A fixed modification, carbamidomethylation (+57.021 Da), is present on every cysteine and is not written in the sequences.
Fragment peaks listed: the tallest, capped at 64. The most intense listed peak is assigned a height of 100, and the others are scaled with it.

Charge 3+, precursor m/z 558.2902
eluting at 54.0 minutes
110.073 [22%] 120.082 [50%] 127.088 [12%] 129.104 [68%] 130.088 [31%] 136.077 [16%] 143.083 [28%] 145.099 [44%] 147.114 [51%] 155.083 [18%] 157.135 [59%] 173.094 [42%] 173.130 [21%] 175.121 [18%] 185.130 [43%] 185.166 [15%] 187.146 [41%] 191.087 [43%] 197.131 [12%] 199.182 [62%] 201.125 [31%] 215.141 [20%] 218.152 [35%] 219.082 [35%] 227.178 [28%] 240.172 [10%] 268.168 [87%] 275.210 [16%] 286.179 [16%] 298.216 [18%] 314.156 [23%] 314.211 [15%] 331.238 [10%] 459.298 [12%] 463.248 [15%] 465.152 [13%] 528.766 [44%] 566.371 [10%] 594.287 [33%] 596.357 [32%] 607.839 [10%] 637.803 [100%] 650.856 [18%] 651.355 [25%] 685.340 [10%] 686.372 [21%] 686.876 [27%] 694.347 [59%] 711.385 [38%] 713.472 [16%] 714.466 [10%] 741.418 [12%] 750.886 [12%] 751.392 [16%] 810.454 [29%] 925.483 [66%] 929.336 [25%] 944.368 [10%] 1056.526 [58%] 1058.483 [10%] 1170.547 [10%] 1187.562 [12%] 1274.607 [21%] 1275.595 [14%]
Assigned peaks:
y1	147.114
y2	218.152
y3	331.238
y4	459.298
y5	596.357
y6	711.385
y7	810.454
y8	925.483
y8++	463.248
y9	1056.526
y9++	528.766
y10	1187.562
y10++	594.287
y11	1274.607
y11++	637.803
y12++	694.347
y13++	750.886
b2	173.094
b3	286.179
y1-H2O	129.104
y1-NH3	130.088
y2-NH3	201.125
y3-NH3	314.211
y10-NH3	1170.547
y12-H2O++	685.340
b2-H2O	155.083
b3-H2O	268.168
a2	145.099
internal-IA-CO	157.135
internal-IA	185.130
internal-TI-CO	187.146
internal-SM-CO	191.087
internal-TI-H2O	197.131
internal-IL-CO	199.182
internal-TI	215.141
internal-SM	219.082
internal-IL	227.178
internal-SMMD	465.152
Imm-H	110.073
y13++ 13C	751.392
Matches: {"ATILSMMDVDHQIAK": "99%"}
Molecular formula: C71H121N19O23S2; Monoisotopic mass: 1671.8324 Da; Mass error: +9.8 ppm; Share of listed intensity explained: 76%; Protein: T-complex protein 1 subunit epsilon (CCT5, P48643); Residues: 75-89; Protein's organism: Homo sapiens; Measured neutral mass: 1671.849 Da; Stretches of unproven order: A1-T2

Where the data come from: Sample source (organism): Homo sapiens. Ion dissociation was performed by HCD.